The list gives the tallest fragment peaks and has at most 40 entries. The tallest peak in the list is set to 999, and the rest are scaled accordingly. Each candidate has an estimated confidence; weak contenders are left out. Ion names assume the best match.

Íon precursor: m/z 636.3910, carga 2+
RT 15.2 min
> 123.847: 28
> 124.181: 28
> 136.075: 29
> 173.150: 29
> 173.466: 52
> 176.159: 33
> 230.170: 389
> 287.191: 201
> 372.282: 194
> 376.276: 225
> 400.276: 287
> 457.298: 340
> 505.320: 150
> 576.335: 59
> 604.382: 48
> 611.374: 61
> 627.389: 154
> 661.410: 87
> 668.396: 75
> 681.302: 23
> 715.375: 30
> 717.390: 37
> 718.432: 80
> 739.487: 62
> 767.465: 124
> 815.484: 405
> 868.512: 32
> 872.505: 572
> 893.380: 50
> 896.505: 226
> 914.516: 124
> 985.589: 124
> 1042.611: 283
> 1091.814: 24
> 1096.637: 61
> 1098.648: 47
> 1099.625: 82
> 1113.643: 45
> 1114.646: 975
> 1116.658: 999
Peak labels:
| m/z | ion |
|---|---|
| 376.276 | y(1) |
| 505.320 | y(2) |
| 604.382 | y(3) |
| 661.410 | y(4) |
| 718.432 | y(5) |
| 815.484 | y(6) |
| 872.505 | y(7) |
| 985.589 | y(8) |
| 287.191 | b(1) |
| 400.276 | b(2) |
| 457.298 | b(3) |
| 611.374 | b(5) |
| 668.396 | b(6) |
| 767.465 | b(7) |
| 896.505 | b(8) |
| 372.282 | a(2) |
| 868.512 | a(8) |
| 627.389 | precursor-H2O++ |
| 230.170 | whole tag |
Likeliest peptide: (tmt)-GLGPGGVEK(tmt), confident, 99%
PTMs: a TMT 6/10/11-plex tag on the N-terminus and a TMT 6/10/11-plex tag on K9; Monoisotopic mass: 1270.7651 Da; Mass error: +1.9 ppm; Matched intensity: 55%; Bonds covered: 8 of 8; Observed mass: 1270.767 Da; Order not fixed by the main ion series: none

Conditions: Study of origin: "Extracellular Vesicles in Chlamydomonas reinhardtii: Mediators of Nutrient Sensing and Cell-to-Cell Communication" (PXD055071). This one is from Chlamydomonas reinhardtii. Recorded for this sample: material: extracellular vesicles from culture medium. Cleavage enzyme: trypsin. Fragmentation by HCD; spectra measured on Orbitrap Fusion.